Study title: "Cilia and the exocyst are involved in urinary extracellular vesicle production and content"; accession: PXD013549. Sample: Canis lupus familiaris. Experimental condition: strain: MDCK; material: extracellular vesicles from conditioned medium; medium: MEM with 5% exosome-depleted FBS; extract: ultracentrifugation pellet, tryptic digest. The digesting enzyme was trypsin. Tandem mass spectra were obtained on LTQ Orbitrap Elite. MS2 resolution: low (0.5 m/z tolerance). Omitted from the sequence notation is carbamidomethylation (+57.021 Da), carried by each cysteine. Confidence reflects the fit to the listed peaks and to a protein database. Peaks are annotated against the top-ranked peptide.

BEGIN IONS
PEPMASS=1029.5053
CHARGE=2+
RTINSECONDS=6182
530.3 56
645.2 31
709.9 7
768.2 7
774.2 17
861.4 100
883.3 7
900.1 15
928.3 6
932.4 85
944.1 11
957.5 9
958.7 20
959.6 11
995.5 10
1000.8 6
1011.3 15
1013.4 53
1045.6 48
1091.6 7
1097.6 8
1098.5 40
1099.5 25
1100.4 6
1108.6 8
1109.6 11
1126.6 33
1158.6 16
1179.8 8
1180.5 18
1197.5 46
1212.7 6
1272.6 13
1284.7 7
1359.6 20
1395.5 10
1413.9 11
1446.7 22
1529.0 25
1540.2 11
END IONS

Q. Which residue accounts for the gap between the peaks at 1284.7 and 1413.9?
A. The interval measures 129.2 and matches glutamate (E), residue mass 129.0.

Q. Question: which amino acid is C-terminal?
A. That is arginine (R).

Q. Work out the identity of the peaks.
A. 530.3 [y4+], 645.2 [y5+ +D], 774.2 [y6+ +E], 861.4 [y7+ +S], 932.4 [y8+ +A], 1045.6 [y9+ +L], 1158.6 [y10+ +I], 1272.6 [y11+ +N], 1359.6 [y12+ +S], 1446.7 [y13+ +S], 958.7 [y17++], 1013.4 [b10+], 1126.6 [b11+ +L], 1197.5 [b12+ +A], 1284.7 [b13+ +S], 1413.9 [b14+ +E], 1529.0 [b15+ +D], 768.2 [b8-H2O+], 883.3 [b9-NH3+], 995.5 [b10-H2O+], 1108.6 [b11-H2O+], 1109.6 [b11-NH3+], 1179.8 [b12-H2O+], 1180.5 [b12-NH3+]

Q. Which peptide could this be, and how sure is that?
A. AAVQELSSNILASEDPEER (very strong)

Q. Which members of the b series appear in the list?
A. b10, b11, b12, b13, b14 and b15.

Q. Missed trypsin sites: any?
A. None.